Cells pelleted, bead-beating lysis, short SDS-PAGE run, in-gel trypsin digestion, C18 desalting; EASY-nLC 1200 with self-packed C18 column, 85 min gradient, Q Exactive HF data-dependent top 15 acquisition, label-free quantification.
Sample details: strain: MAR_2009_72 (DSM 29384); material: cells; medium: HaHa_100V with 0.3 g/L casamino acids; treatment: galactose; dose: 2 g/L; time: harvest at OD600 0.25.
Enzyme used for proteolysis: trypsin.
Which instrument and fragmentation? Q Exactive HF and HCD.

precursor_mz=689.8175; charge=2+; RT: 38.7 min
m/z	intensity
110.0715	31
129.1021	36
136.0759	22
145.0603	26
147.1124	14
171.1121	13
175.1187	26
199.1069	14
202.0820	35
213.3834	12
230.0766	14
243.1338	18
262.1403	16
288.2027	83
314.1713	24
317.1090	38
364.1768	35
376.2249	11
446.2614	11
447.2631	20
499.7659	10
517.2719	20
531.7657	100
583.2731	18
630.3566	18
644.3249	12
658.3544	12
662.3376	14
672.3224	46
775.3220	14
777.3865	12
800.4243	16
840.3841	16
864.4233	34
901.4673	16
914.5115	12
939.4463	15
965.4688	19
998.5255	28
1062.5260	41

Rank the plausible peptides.
SGGDPTSM(+15.99)INDLR [0.99]

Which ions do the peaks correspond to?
{"531.77": "y(9)²⁺", "288.20": "y(2)", "1062.53": "y(9)", "317.11": "b(4)", "202.08": "b(3)", "864.42": "y(7)", "998.53": "y(9)-CH4SO", "175.12": "y(1)", "145.06": "b(2)", "517.27": "y(4)", "965.47": "y(8)", "630.36": "y(5)", "800.42": "y(7)-CH4SO", "901.47": "y(8)-CH4SO", "199.11": "internal PT", "230.08": "internal ND", "171.11": "internal PT-CO", "777.39": "y(6)", "499.77": "y(9)-CH4SO²⁺"}

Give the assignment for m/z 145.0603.
Peak m/z 145.0603 -> b(2): the first 2 residues (SG), charge 1+.